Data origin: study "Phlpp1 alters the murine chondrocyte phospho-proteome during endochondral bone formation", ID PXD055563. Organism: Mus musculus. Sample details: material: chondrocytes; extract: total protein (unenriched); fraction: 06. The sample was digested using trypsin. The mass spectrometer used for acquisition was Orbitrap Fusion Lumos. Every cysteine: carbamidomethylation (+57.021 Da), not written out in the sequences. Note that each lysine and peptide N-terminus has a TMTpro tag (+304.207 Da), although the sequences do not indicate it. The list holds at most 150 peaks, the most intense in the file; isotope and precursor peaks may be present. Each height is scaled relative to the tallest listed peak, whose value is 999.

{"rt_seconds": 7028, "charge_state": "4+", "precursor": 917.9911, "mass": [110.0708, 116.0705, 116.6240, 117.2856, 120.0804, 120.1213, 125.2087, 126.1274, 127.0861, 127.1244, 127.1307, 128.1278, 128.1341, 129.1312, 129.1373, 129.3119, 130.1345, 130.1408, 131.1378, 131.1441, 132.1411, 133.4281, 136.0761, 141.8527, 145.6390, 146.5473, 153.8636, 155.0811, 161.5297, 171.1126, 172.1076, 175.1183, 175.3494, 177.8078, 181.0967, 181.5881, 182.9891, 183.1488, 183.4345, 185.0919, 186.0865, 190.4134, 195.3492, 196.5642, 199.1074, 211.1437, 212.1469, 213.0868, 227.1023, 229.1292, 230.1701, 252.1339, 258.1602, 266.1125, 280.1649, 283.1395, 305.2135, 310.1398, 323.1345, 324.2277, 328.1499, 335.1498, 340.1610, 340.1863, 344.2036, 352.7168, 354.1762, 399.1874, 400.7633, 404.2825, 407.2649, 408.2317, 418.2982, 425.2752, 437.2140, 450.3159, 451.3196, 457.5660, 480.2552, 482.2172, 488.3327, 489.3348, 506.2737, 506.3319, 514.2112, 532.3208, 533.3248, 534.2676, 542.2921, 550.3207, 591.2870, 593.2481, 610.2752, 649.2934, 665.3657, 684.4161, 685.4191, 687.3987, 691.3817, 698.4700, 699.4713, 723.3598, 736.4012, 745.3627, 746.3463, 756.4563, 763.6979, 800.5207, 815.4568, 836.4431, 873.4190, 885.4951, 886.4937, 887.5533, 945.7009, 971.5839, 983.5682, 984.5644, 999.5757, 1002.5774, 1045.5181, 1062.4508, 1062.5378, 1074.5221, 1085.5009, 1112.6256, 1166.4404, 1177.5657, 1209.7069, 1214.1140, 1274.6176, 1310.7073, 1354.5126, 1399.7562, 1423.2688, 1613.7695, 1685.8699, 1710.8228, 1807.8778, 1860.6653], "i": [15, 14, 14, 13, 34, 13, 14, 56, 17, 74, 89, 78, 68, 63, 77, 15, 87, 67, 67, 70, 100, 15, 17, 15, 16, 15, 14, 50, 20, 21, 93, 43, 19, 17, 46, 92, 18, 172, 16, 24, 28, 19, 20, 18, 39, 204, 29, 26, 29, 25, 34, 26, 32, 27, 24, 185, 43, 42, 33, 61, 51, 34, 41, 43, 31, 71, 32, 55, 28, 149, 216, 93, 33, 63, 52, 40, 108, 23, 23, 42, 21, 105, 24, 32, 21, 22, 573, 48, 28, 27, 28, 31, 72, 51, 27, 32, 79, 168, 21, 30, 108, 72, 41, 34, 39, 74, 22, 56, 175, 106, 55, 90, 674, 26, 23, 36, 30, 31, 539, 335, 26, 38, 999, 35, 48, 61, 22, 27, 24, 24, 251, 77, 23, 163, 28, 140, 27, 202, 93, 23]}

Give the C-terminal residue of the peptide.
R = arginine.

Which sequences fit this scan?
VEPGQAIPLITVPGQGPPPGGQPDPELLQFCR (0.99)

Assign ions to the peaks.
120.0804 is F immonium | 126.1274 is tag reporter | 127.0861 is internal PG-CO | 127.1244 is tag reporter | 127.1307 is tag reporter | 128.1278 is tag reporter | 128.1341 is tag reporter | 129.1312 is tag reporter | 129.1373 is tag reporter | 130.1345 is tag reporter | 130.1408 is tag reporter | 131.1378 is tag reporter | 131.1441 is tag reporter | 132.1411 is tag reporter | 155.0811 is internal PG | 175.1183 is y1 | 183.1488 is internal IP-CO | 185.0919 is internal PD-CO | 186.0865 is internal GQ | 199.1074 is internal EP-CO | 211.1437 is internal IP | 212.1469 is internal IP isotope | 213.0868 is internal PD | 227.1023 is internal EP | 252.1339 is internal GPP | 283.1395 is internal PGQ | 305.2135 is intact tag | 310.1398 is internal PDP | 324.2277 is internal IPL | 335.1498 is y2 | 340.1610 is internal PGQG | 340.1863 is internal PEL | 354.1762 is internal PGQA | 404.2825 is b1 | 425.2752 is internal PLIT | 437.2140 is internal PGQGP | 482.2172 is y3 | 533.3248 is b2 | 534.2676 is internal PGQGPP | 593.2481 is y4-NH3 | 610.2752 is y4 | 687.3987 is b4 | 723.3598 is y5 | 815.4568 is b5 | 836.4431 is y6 | 886.4937 is b6 | 971.5839 is a7 | 999.5757 is b7 | 1045.5181 is y8-NH3 | 1062.5378 is y8 | 1177.5657 is y9 | 1209.7069 is b9 | 1274.6176 is y10 | 1613.7695 is y14 | 1710.8228 is y15 | 1807.8778 is y16
Probable co-eluting peptide: LAPITSDPTEAAAVGAVEASFK (3+), giving 451.3196 is y1 | 489.3348 is b2 | 685.4191 is y3 | 699.4713 is b4 | 756.4563 is y4 | 800.5207 is b5 | 885.4951 is y5 | 887.5533 is b6 | 984.5644 is y6 | 1002.5774 is b7 | 1112.6256 is y8